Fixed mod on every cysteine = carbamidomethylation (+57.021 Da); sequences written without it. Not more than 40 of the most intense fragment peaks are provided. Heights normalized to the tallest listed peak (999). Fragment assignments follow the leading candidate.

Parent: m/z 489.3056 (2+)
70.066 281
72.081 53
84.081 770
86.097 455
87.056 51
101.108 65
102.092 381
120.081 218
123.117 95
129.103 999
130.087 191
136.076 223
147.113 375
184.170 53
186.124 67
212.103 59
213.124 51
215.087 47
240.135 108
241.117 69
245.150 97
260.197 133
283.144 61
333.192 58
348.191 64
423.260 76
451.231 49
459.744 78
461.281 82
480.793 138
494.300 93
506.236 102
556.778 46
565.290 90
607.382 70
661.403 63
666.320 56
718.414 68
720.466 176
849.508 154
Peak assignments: 84.081 [imm K-NH3] | 86.097 [imm L/I] | 101.108 [a1] | 129.103 [y1-H2O] | 130.087 [y1-NH3] | 136.076 [imm Y] | 147.113 [y1] | 240.135 [b2-H2O] | 241.117 [b2-NH3] | 260.197 [y2] | 348.191 [internal IAY] | 423.260 [y3] | 480.793 [parent-NH3(2+)] | 494.300 [y4] | 607.382 [y5] | 718.414 [b6] | 720.466 [y6] | 849.508 [y7]
Peptide call: KELIAYLK (confidence 0.99)
Elemental formula: C47H80N10O12
Bond coverage: 7 of 7
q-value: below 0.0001
Protein match: Cytochrome c (CYC, D7FT78)
Position in protein: 92-99
Taxon: Ectocarpus siliculosus
Precursor neutral mass: 976.597 Da
Order not fixed by the main ion series: none

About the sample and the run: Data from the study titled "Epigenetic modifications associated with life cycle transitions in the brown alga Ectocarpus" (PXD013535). Species of origin: Ectocarpus siliculosus. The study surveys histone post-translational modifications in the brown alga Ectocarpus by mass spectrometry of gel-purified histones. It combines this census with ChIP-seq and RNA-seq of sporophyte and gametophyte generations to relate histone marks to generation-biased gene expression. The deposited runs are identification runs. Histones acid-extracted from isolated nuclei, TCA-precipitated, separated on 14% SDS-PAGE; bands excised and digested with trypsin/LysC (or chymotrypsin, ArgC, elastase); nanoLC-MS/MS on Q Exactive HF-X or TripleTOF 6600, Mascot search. The sample: strain: Ec32; material: histones from isolated nuclei; extract: acid-extracted histones, SDS-PAGE gel band, protease digest. Digestion protease: trypsin. The instrument was Q Exactive HF-X, and the fragmentation method was HCD.